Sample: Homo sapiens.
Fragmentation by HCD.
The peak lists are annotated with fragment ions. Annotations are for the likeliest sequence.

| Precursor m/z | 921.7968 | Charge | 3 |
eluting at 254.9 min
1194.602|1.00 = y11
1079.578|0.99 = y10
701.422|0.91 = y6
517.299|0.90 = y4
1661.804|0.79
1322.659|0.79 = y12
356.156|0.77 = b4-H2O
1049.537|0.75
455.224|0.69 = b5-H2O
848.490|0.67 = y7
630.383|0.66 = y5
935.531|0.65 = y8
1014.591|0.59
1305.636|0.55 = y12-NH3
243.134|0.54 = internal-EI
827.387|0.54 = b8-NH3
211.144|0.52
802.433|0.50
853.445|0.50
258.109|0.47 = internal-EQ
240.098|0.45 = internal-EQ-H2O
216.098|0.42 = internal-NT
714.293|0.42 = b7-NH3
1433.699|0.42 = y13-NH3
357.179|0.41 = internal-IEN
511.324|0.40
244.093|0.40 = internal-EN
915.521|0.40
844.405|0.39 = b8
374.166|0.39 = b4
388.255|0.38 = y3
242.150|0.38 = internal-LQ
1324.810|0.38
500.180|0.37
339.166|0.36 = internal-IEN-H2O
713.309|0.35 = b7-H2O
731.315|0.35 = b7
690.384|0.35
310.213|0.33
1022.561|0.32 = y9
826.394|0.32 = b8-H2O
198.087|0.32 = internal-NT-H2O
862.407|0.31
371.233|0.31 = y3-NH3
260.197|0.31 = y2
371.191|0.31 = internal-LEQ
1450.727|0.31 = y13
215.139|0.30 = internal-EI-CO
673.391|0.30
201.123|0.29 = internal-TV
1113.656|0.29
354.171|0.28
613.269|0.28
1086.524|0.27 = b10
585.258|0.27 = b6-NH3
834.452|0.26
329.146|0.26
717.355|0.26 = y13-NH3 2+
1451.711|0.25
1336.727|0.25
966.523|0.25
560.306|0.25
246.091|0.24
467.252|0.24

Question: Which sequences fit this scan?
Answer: SANTVEEIIENLQQDGSSFALEQLK
Match confidence: firm

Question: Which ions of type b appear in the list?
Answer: b4, b7, b8 and b10.

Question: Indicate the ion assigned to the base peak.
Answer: m/z 1194.602 corresponds to y11, i.e. the last 11 residues (DGSSFALEQLK), charge 1+.

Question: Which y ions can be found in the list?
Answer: y2, y3, y4, y5, y6, y7, y8, y9, y10, y11, y12 and y13.

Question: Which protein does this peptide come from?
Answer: 3-hydroxyisobutyryl-CoA hydrolase, mitochondrial (HIBCH, Q6NVY1), residues 273 to 297.